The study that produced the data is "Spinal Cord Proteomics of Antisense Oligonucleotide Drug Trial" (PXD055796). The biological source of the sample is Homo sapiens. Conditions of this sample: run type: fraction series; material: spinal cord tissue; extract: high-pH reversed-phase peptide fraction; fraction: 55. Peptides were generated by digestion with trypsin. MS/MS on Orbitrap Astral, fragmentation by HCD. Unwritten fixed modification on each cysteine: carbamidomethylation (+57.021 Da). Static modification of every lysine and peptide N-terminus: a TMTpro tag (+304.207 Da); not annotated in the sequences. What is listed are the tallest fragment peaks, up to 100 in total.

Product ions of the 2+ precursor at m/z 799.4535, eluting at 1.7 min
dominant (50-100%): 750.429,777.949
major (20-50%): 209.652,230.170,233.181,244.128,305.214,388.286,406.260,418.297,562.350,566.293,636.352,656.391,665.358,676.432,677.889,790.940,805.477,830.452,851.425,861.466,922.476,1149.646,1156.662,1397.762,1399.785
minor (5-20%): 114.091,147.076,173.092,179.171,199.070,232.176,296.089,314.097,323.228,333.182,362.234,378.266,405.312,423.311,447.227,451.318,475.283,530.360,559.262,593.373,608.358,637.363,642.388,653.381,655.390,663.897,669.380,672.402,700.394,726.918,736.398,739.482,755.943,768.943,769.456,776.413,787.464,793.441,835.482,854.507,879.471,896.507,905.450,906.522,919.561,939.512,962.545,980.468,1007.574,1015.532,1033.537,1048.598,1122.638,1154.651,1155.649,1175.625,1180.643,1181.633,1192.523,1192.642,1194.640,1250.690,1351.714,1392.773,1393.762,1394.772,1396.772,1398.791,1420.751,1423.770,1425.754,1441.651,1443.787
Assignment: TTER(+0.98)EKPQ
Certainty: 90%
Alternative assignments: none close
Precursor mass error: -2.7 ppm
Matched intensity: 27%
Bonds covered: 6 of 7
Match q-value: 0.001
Protein match: NAD-dependent protein deacetylase sirtuin-2 (SIRT2, Q8IXJ6)
Protein's organism: Homo sapiens
Precursor neutral mass: 1596.892 Da
Explained peaks: 147.076 is y1; 244.128 is y2; 305.214 is intact tag; 378.266 is a1; 406.260 is b1; 608.358 is a3; 636.352 is b3; 669.380 is b6-NH3++; 676.432 is y3; 677.889 is b6++; 776.413 is b4-NH3; 787.464 is y4-H2O; 790.940 is prec-NH3++; 793.441 is b4; 805.477 is y4; 905.450 is b5-NH3; 922.476 is b5; 962.545 is y5; 1175.625 is y7-NH3; 1192.642 is y7